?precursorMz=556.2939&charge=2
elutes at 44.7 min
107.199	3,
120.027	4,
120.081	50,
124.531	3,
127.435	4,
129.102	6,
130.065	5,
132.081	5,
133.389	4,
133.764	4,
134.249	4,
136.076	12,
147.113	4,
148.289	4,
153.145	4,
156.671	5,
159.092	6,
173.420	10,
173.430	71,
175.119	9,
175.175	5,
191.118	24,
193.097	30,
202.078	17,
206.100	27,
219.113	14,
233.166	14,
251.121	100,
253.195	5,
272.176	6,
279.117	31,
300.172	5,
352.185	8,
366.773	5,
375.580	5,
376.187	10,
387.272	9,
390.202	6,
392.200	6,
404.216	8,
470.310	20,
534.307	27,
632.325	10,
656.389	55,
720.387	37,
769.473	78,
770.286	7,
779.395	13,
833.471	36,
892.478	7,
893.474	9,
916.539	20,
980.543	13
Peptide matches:
#1 MFLWM[Oxidation]VIR (prob. 50%)
#2 MFLWM[Oxidation]VLR (prob. 50%)
Leucine and isoleucine cannot be told apart here.
Assigned peaks, taking the likeliest candidate: y(1) at 175.119, y(3) at 387.272, y(4) at 534.307, y(5) at 720.387, y(6) at 833.471, y(7) at 980.543, b(2) at 279.117, b(3) at 392.200, y(4)-CH4SO at 470.310, y(5)-CH4SO at 656.389, y(5)-NH3++ at 352.185, y(6)-CH4SO at 769.473, y(7)-CH4SO at 916.539, a(2) at 251.121, imm. F at 120.081, imm. W at 159.092
Probably co-isolated: FALFDLAEGK (2+, m/z 555.80): y(1) at 147.113, b(2) at 219.113, y(4) at 404.216, y(6) at 632.325, y(7) at 779.395, y(8) at 892.478

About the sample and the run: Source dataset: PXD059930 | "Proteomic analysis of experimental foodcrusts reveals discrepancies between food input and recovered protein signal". Proteins were proteolysed with trypsin. Note that the data were acquired on Orbitrap Fusion with HCD fragmentation.